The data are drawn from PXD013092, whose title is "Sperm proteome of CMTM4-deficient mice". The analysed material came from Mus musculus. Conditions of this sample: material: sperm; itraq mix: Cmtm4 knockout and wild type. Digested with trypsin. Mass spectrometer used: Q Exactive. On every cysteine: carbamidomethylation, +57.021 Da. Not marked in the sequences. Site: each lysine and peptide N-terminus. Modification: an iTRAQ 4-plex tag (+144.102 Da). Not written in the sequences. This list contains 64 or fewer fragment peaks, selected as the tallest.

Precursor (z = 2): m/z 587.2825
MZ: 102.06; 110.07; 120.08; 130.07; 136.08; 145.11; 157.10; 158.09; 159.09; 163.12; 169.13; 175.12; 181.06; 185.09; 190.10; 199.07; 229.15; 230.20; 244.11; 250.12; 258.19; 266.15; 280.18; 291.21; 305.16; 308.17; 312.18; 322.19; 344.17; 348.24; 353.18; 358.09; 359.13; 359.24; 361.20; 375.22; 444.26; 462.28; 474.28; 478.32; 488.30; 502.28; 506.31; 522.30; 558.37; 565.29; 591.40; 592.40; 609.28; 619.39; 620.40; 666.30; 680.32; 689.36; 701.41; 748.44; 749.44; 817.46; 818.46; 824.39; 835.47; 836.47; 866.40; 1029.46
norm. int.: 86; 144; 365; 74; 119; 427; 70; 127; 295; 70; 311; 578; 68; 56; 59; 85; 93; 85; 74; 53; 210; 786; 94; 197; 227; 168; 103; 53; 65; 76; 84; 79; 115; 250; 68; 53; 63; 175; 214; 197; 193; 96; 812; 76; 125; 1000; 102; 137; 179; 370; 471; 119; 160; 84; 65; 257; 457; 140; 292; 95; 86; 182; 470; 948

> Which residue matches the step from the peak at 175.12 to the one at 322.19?
The residue matching the gap of 147.07 is phenylalanine (F), residue mass 147.07.

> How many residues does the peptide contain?
Its length is 7 residues.

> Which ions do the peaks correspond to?
120.08 = Imm-F, 136.08 = Imm-Y, 145.11 = tag ion, 158.09 = y1-17, 159.09 = Imm-W, 175.12 = y1, 280.18 = a1, 305.16 = y2-17, 308.17 = b1, 322.19 = y2, 359.13 = int. WDG, 565.29 = y4, 609.28 = b3, 666.30 = b4, 680.32 = y5, 866.40 = y6

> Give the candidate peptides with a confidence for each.
YWDGWFR
Reliability: 99%

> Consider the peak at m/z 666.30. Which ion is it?
That's b4 at m/z 666.30, in other words the first 4 residues (YWDG), charge 1+.

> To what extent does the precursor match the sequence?
Calculated m/z: 587.2835; error: -1.8 ppm.